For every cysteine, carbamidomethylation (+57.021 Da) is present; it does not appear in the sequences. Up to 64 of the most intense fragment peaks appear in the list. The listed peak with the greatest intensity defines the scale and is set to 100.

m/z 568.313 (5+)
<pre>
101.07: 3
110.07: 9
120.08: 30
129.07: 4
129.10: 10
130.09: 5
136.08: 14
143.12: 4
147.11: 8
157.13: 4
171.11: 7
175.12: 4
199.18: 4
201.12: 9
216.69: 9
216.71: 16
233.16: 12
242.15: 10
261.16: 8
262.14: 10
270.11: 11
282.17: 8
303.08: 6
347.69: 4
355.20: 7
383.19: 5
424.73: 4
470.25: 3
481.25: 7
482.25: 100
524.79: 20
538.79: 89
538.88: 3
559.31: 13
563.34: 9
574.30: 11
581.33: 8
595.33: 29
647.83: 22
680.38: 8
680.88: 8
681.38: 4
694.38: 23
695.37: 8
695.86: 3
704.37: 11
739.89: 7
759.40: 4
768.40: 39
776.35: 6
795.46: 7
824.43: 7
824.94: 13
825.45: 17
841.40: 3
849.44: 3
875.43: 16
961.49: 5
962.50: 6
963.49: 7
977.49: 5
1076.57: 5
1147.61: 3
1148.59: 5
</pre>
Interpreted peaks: {"imm(Q)": 101.07, "imm(H)": 110.07, "imm(F)": 120.08, "internal GA": 129.07, "y1-H2O": 129.10, "y1-NH3": 130.09, "internal VA-CO": 143.12, "y1": 147.11, "internal VA": 171.11, "internal TV": 201.12, "internal LF-CO": 233.16, "internal IGA": 242.15, "internal LF": 261.16, "y2": 262.14, "internal PGD": 270.11, "b5²⁺": 282.17, "b6²⁺": 347.69, "internal PGDI": 383.19, "b8²⁺": 424.73, "y8²⁺": 481.25, "b9²⁺": 482.25, "b10²⁺": 538.79, "y5": 559.31, "b5": 563.34, "y10²⁺": 574.30, "b11²⁺": 595.33, "y11²⁺": 647.83, "b13²⁺": 680.38, "b13²⁺ M+1": 680.88, "b6": 694.38, "y12-H2O²⁺": 695.37, "y12-NH3²⁺": 695.86, "y12²⁺": 704.37, "y13²⁺": 739.89, "y14-H2O²⁺": 759.40, "y14²⁺": 768.40, "y7": 824.43, "y15²⁺": 824.94, "y15²⁺ M+1": 825.45, "y8": 961.49, "b9": 963.49, "b10": 1076.57}
Peptide: RVVAHMPGDIIIGALFSVHHQPTVDK - 0.99
Elemental formula: C128H205N37O34S
Intensity explained: 79%
Backbone bonds with an ion: 16 of 25
Protein's organism: Homo sapiens
Precursor neutral mass: 2836.529 Da
Order taken from the database: R1-H5, P7-G8, S17-V18, H20-Q21, P22-V24

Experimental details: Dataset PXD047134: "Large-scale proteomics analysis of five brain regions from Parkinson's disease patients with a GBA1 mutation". The sample originates from Homo sapiens. The sample: material: brain tissue; clinical group: idiopathic Parkinson's disease. Proteolytic enzyme: trypsin. How were the spectra acquired? On Q Exactive HF, using HCD.